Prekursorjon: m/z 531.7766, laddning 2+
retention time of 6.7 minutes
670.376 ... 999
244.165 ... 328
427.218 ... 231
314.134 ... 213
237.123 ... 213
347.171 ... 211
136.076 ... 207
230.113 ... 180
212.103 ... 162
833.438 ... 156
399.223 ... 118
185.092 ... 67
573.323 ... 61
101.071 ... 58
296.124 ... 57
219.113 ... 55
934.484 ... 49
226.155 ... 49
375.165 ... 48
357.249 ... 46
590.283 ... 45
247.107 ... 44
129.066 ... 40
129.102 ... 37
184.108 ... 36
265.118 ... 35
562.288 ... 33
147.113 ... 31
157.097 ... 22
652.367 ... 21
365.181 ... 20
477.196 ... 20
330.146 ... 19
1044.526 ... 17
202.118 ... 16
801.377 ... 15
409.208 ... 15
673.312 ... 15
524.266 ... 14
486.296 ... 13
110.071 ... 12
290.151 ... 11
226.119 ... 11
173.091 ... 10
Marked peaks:
m/z 147.11: y1
m/z 244.17: y2
m/z 357.25: y3
m/z 486.30: y4
m/z 573.32: y5
m/z 670.38: y6
m/z 833.44: y7
m/z 934.48: y8
m/z 129.07: b2
m/z 230.11: b3
m/z 129.10: y1-H2O
m/z 226.16: y2-H2O
m/z 652.37: y6-H2O
m/z 212.10: b3-H2O
m/z 375.17: b4-H2O
m/z 801.38: b8-H2O
m/z 101.07: a2
m/z 202.12: a3
m/z 157.10: int(PS-CO)
m/z 173.09: int(AT)
m/z 185.09: int(PS)
m/z 237.12: int(TY-CO)
m/z 247.11: int(TY-H2O)
m/z 265.12: int(TY)
m/z 296.12: int(PSE-H2O)
m/z 314.13: int(PSE)
m/z 427.22: int(PSEI)
m/z 477.20: int(YPSE)
m/z 524.27: int(PSEIP)
m/z 136.08: Y immonium
Sequence: GATYPSEIPK, probability 99%
Molecular formula: C48H75N11O16 | Theoretical neutral mass: 1061.5393 Da | Explained intensity: 85% | Bond coverage: 8 of 9 | Neutral mass: 1061.539 Da

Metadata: Recorded for this sample: material: cells. The protease used was trypsin. Data acquired on Orbitrap Fusion Lumos.